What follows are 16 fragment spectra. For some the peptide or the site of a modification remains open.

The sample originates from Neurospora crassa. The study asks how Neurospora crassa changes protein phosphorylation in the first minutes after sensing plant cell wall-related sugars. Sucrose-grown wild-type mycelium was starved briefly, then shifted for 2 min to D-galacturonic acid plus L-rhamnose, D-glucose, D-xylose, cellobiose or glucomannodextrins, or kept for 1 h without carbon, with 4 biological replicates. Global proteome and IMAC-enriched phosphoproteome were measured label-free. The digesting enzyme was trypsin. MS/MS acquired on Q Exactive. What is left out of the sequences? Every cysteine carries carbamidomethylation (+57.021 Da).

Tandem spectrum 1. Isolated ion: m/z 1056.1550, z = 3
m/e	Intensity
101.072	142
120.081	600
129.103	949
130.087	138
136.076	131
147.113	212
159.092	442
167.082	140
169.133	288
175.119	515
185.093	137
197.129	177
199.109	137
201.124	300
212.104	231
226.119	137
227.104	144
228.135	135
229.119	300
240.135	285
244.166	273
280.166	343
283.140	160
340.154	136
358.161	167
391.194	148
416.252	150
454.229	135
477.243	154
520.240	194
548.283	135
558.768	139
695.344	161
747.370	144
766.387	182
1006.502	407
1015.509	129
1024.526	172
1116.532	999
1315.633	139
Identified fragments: imm. Q = 101.072; imm. F = 120.081; imm. W = 159.092; y1 = 175.119; y3 = 391.194; y4 = 520.240; y10++ = 558.768; y6 = 747.370; y10 = 1116.532; y12 = 1315.633
Candidate: ES[Phospho]PVTPVKVNFQSDGWAQPSNANIETDR
Estimated probability: 30%
Runners-up: ESPVT[Phospho]PVKVNFQSDGWAQPSNANIETDR (confidence 30%)
Same sequence; the site is what is uncertain.
Observed mass: 3165.443 Da

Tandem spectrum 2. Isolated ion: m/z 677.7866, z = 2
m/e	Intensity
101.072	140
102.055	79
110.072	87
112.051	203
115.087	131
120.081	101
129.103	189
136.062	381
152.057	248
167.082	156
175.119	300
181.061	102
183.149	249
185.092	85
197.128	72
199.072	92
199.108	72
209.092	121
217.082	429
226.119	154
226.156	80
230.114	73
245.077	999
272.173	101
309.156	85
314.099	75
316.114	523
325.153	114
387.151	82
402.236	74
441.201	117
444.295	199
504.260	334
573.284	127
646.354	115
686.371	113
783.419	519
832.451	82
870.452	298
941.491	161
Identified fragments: imm. E = 102.055; internal SP-H2O = 167.082; y1 = 175.119; internal SP = 185.092; internal PT = 199.108; a2 = 217.082; internal AAS = 230.114; b2 = 245.077; b3 = 316.114; b4 = 387.151; y7++ = 441.201; y4 = 504.260; y5-H3PO4 = 573.284; y6-H3PO4 = 686.371; y7-H3PO4 = 783.419; y8-H3PO4 = 870.452; y9-H3PO4 = 941.491
Candidate: DEAASPLS[Phospho]PTMR
Estimated probability: 99%
Matched intensity: 58%
Observed mass: 1353.559 Da
Residues the ladder does not order: D1-E2, P6-S8, P9-M11

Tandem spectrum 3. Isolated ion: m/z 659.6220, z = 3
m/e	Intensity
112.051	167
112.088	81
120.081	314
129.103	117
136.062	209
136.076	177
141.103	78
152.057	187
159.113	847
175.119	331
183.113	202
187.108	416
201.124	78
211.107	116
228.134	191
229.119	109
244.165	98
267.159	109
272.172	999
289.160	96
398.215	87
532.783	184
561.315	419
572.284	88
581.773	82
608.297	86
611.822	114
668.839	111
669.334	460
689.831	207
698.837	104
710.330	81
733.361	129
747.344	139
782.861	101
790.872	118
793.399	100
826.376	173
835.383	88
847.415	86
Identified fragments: imm. R-NH3 = 112.088; imm. Y = 136.076; y1 = 175.119; b2-NH3 = 211.107; b2 = 228.134; y3 = 289.160; y6 = 572.284; y12-H3PO4++ = 608.297; y7 = 669.334; y13-H3PO4++ = 689.831; y14-H3PO4++ = 747.344; y15-H3PO4++ = 782.861; y16-H3PO4++ = 826.376
Candidate: LNSADYGYTRS[Phospho]PPGEGGR
Estimated probability: 90%
Runners-up: LNSADYGYT[Phospho]RSPPGEGGR (confidence 10%)
Same sequence; the site is what is uncertain.
Matched intensity: 29%
Observed mass: 1975.844 Da
Residues the ladder does not order: L1-N2, S3-S11, P13-E15

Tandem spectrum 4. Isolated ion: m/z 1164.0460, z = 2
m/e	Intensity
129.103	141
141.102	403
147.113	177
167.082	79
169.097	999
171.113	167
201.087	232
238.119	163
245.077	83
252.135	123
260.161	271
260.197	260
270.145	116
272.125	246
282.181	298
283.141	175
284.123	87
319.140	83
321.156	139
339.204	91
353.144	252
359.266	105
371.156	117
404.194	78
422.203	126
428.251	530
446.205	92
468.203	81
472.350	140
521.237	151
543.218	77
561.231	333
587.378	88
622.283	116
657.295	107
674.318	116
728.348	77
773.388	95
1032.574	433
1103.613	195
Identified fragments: y1-H2O = 129.103; y1 = 147.113; b2 = 201.087; internal PAT-H2O = 252.135; y2 = 260.197; internal PAT = 270.145; internal GDV = 272.125; internal PAN = 283.141; b3-H2O = 284.123; internal VAPA = 339.204; y3 = 359.266; b4-H3PO4 = 371.156; internal PANY = 446.205; y4 = 472.350; internal PANYD = 561.231; y5 = 587.378; internal PANYDL = 674.318; y9 = 1032.574; y10 = 1103.613
Candidate: [Acetyl]-ASTS[Phospho]PATTNGDVAPANYDLVLK
Estimated probability: 60%
Runners-up: [Acetyl]-AST[Phospho]SPATTNGDVAPANYDLVLK (confidence 20%); [Acetyl]-ASTSPATT[Phospho]NGDVAPANYDLVLK (confidence 5%)
Same sequence; the site is what is uncertain.
Observed mass: 2326.077 Da

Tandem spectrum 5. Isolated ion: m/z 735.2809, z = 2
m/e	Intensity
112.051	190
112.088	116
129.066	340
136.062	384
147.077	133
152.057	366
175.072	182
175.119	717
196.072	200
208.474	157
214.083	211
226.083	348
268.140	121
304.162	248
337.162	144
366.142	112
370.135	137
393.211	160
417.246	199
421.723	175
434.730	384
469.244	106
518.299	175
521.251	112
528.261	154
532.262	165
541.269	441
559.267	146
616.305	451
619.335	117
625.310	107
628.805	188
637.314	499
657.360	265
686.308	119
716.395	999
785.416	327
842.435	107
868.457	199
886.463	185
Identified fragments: imm. R-NH3 = 112.088; a2 = 147.077; b2 = 175.072; y1 = 175.119; y2 = 304.162; y7-H3PO4++ = 393.211; y3 = 417.246; y4 = 518.299; y6 = 716.395; y7-H3PO4 = 785.416; y8-H3PO4 = 886.463
Candidate: SSS[Phospho]GSTS[Phospho]PTTLER
Estimated probability: 55%
Runners-up: SSSGS[Phospho]TS[Phospho]PTTLER (confidence 35%)
Same sequence; the site is what is uncertain.
Observed mass: 1468.547 Da

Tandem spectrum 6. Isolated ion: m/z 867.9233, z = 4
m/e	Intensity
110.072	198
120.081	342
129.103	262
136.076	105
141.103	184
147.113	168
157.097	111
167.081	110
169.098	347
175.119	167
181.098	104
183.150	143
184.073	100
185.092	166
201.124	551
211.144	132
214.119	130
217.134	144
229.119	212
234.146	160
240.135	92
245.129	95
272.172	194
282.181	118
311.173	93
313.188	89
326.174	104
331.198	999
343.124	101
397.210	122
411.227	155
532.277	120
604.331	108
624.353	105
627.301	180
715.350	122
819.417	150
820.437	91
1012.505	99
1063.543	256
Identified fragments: imm. F = 120.081; y1-H2O = 129.103; internal PA-CO = 141.103; y1 = 147.113; y3-H2O++ = 157.097; internal PS-H2O = 167.081; internal PA = 169.098; internal LP-CO = 183.150; internal PS = 185.092; a2 = 201.124; internal LP = 211.144; internal PF-CO = 217.134; b2 = 229.119; y2 = 234.146; internal PF = 245.129; internal LPA = 282.181; y3-H2O = 313.188; b3 = 326.174; y3 = 331.198; b4 = 397.210; internal PALE = 411.227; y10++ = 532.277; y6 = 604.331; internal PALETD = 627.301; y8 = 819.417; y10 = 1063.543
Candidate: DLPALETDLGSGAIDSSALIS[Phospho]PTTPFSQSSVPSK
Estimated probability: 30%
Runners-up: DLPALETDLGS[Phospho]GAIDSSALISPTTPFSQSSVPSK (confidence 10%); DLPALET[Phospho]DLGSGAIDSSALISPTTPFSQSSVPSK (confidence 10%); DLPALETDLGSGAIDSSALISPTT[Phospho]PFSQSSVPSK (confidence 10%)
Same sequence; the site is what is uncertain.
Observed mass: 3467.664 Da

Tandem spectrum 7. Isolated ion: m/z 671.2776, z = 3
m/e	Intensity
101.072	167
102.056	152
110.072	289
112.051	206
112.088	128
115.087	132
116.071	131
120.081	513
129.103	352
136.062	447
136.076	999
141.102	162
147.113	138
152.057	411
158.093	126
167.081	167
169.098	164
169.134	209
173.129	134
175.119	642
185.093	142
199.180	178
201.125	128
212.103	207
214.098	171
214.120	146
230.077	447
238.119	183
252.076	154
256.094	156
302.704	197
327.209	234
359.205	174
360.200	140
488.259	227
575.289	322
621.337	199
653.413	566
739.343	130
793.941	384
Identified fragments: imm. H = 110.072; imm. R-NH3 = 112.088; imm. F = 120.081; imm. Y = 136.076; y1-NH3 = 158.093; y1 = 175.119; y4 = 360.200; y6 = 488.259; y7 = 575.289
Candidate: VVSSGHDYDFS[Phospho]YSGAGAGR
Estimated probability: 15%
Runners-up: VVSSGHDYDFSY[Phospho]SGAGAGR (confidence 15%); VVS[Phospho]SGHDYDFSYSGAGAGR (confidence 10%); VVSSGHDY[Phospho]DFSYSGAGAGR (confidence 10%)
Same sequence; the site is what is uncertain.
Observed mass: 2010.811 Da

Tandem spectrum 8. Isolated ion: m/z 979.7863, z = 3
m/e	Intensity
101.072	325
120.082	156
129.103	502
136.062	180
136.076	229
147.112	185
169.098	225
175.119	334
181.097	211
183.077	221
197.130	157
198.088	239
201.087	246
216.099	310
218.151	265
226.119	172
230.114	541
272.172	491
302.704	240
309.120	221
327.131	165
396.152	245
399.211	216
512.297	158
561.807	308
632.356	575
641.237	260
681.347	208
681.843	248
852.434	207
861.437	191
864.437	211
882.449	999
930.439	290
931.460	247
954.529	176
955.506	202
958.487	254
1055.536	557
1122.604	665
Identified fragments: a1 = 101.072; y1-H2O = 129.103; y1 = 147.112; b2-H2O = 198.088; b2 = 216.099; y2 = 218.151; b3-NH3 = 327.131; y17-H3PO4++ = 852.434; y9 = 861.437; y10 = 958.487; y11 = 1055.536
Candidate: QSQS[Phospho]IDGVQLRTPNPT[Phospho]PPPGLSSSDAK
Estimated probability: 40%
Runners-up: QSQS[Phospho]IDGVQLRT[Phospho]PNPTPPPGLSSSDAK (confidence 25%); QSQSIDGVQLRT[Phospho]PNPT[Phospho]PPPGLSSSDAK (confidence 20%)
Same sequence; the site is what is uncertain.
Observed mass: 2936.337 Da

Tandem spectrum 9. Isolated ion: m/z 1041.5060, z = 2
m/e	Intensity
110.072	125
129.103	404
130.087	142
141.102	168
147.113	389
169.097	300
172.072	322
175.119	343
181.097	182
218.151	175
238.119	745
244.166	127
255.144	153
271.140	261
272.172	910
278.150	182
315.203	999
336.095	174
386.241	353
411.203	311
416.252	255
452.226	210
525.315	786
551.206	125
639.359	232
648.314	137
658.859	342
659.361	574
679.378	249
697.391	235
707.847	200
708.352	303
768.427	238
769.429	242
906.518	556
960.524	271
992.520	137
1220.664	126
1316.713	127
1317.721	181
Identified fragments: y1-H2O = 129.103; y1-NH3 = 130.087; y1 = 147.113; y4 = 416.252; b4-H3PO4 = 452.226; y7-H2O = 679.378; y7 = 697.391; y8 = 768.427; precursor-H3PO4++ = 992.520
Candidate: ERPS[Phospho]PPAGM[Oxidation]VVPAPPSPATK
Estimated probability: 90%
Matched intensity: 18%
Observed mass: 2080.997 Da
Residues the ladder does not order: E1-P12, P14-S16, P17-T19

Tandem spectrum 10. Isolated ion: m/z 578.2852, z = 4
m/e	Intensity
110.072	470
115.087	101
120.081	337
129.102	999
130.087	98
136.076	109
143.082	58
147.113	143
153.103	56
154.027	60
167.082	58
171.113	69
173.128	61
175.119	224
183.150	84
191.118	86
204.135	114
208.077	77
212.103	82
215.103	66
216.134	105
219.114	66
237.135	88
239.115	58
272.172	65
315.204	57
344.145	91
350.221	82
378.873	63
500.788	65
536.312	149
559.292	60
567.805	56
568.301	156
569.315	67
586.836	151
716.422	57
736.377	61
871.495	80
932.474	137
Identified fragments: imm. H = 110.072; y1 = 175.119; y2 = 272.172; b3 = 350.221; y9++ = 536.312; y10++ = 586.836; y6 = 716.422
Candidate: IVHVS[Phospho]TSSSCTAQRPPHLPR
Estimated probability: 70%
Runners-up: IVHVSTS[Phospho]SSCTAQRPPHLPR (confidence 5%); IVHVSTSS[Phospho]SCTAQRPPHLPR (confidence 5%)
Same sequence; the site is what is uncertain.
Observed mass: 2309.112 Da

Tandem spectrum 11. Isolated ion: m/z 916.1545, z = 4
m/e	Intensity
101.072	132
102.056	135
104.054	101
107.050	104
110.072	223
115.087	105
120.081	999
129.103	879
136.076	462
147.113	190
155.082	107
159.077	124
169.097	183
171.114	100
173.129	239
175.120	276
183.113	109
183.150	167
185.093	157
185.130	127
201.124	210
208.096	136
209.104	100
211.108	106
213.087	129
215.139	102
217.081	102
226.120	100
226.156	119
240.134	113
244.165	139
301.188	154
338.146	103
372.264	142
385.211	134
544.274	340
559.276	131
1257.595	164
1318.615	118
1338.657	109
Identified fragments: imm. E = 102.056; imm. M = 104.054; y1-H2O = 129.103; y1 = 147.113; b2-NH3 = 183.113; b3 = 301.188; y3 = 372.264; b5 = 559.276
Candidate: KATEEPAESAETVDTMDTTADADAAAASS[Phospho]DEKPKK
Estimated probability: 20%
Runners-up: KATEEPAESAETVDTMDTTADADAAAAS[Phospho]SDEKPKK (confidence 20%); KATEEPAES[Phospho]AETVDTMDTTADADAAAASSDEKPKK (confidence 5%)
Same sequence; the site is what is uncertain.
Observed mass: 3660.589 Da

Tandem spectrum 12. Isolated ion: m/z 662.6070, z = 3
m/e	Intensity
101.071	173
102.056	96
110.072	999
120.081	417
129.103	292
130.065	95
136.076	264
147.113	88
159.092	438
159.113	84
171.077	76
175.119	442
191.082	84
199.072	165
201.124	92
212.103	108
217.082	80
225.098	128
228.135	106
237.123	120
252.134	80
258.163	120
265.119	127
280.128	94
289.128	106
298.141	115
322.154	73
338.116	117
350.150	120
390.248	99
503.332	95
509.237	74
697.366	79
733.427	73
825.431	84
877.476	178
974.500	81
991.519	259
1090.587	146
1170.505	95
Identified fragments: imm. Q = 101.071; imm. E = 102.056; imm. H = 110.072; imm. F = 120.081; y1 = 175.119; b4-H2O++ = 191.082; b2 = 225.098; y5 = 697.366; y6 = 825.431; y9 = 1170.505
Candidate: HSSSS[Phospho]HLDDDQFEFVR
Estimated probability: 35%
Runners-up: HSSS[Phospho]SHLDDDQFEFVR (confidence 25%); HSS[Phospho]SSHLDDDQFEFVR (confidence 25%)
Same sequence; the site is what is uncertain.
Observed mass: 1984.799 Da

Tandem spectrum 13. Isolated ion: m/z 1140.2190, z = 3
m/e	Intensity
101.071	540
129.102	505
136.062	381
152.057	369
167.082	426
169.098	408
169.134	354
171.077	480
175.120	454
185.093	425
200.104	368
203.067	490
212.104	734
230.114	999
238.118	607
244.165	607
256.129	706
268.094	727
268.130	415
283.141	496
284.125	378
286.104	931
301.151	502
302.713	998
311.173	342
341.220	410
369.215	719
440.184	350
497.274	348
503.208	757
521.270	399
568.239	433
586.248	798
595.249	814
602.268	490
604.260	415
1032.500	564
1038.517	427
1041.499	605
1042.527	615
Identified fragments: imm. Q = 101.071; y1-H2O = 129.102; b2 = 203.067; internal PSA-H2O = 238.118; y2 = 244.165; internal PSA = 256.129; internal TQA-H2O = 283.141; b3-H2O = 286.104; internal TQA = 301.151; internal PVN = 311.173; internal PSAL = 369.215; y5-H3PO4 = 497.274; b5 = 503.208; b6-H2O = 586.248; y5 = 595.249; b6 = 604.260; b11-H2O = 1041.499
Candidate: DSTQATPSALSTPSTPVNAQSPALSASQKPSS[Phospho]PK
Estimated probability: 50%
Runners-up: DSTQATPSALSTPSTPVNAQSPALSASQKPS[Phospho]SPK (confidence 5%)
Same sequence; the site is what is uncertain.
Observed mass: 3417.635 Da

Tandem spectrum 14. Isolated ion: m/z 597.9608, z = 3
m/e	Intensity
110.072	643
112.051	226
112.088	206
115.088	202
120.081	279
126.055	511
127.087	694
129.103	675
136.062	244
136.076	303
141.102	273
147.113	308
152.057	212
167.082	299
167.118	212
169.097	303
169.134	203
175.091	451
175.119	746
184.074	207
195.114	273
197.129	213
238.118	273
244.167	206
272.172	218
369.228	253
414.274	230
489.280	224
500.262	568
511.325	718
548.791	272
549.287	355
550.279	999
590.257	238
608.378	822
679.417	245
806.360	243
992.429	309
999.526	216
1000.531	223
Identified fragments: y1-H2O = 129.103; imm. Y = 136.076; y1 = 147.113; y4 = 414.274; y5 = 511.325; b7-H2O = 590.257; y6 = 608.378; y7 = 679.417
Candidate: YTAGGSAPAS[Phospho]AVAPPPVAK
Estimated probability: 45%
Runners-up: YTAGGS[Phospho]APASAVAPPPVAK (confidence 25%); YT[Phospho]AGGSAPASAVAPPPVAK (confidence 20%)
Same sequence; the site is what is uncertain.
Observed mass: 1790.861 Da

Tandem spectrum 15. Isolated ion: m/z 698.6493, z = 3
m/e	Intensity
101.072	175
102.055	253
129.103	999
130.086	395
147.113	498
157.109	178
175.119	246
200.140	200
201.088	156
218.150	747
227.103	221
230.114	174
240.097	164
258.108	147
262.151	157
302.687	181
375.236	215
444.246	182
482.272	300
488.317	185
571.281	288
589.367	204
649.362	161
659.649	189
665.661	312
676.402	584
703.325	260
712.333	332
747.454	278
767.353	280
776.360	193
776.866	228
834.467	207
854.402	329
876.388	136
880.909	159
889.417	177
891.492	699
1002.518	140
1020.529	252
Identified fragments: imm. Q = 101.072; imm. E = 102.055; y1-H2O = 129.103; y1-NH3 = 130.086; y1 = 147.113; b3-H2O++ = 175.119; y2-H2O = 200.140; y2 = 218.150; y4 = 444.246; b4 = 482.272; y10++ = 571.281; precursor-H3PO4+++ = 665.661; b13-H3PO4++ = 712.333; b14-H3PO4++ = 776.360; b14-H3PO4++ iso1 = 776.866; b8-H3PO4 = 854.402; b16-H3PO4++ = 889.417
Candidate: RPLDES[Phospho]SSPSRNDQPEAK with an M+1 precursor
Estimated probability: 90%
Matched intensity: 52%
Observed mass: 2092.926 Da (M+1 peak)
Residues the ladder does not order: R1-D4, E5-S8, P9-Q14, P15-E16

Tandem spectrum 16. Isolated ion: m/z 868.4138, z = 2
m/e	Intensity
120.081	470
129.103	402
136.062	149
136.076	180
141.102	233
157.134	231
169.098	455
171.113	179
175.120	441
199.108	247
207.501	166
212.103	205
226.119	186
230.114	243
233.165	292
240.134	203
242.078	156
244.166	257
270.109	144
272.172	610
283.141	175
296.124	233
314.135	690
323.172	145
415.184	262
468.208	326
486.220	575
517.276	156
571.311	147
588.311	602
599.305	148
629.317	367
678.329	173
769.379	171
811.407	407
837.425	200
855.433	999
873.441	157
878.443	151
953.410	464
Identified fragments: a2 = 157.134; y1 = 175.120; internal SAA-H2O = 212.103; internal SAA = 230.114; internal PTD-H2O = 296.124; internal PTD = 314.135; internal PTDT = 415.184; y9-H2O++ = 468.208; internal PTDTA = 486.220; a6 = 571.311; y6 = 588.311; b6 = 599.305; y9-H3PO4 = 855.433; y9 = 953.410
Candidate: AIPTDTAIPTS[Phospho]PSAASR
Estimated probability: 80%
Runners-up: AIPTDTAIPT[Phospho]SPSAASR (confidence 10%)
Same sequence; the site is what is uncertain.
Observed mass: 1734.813 Da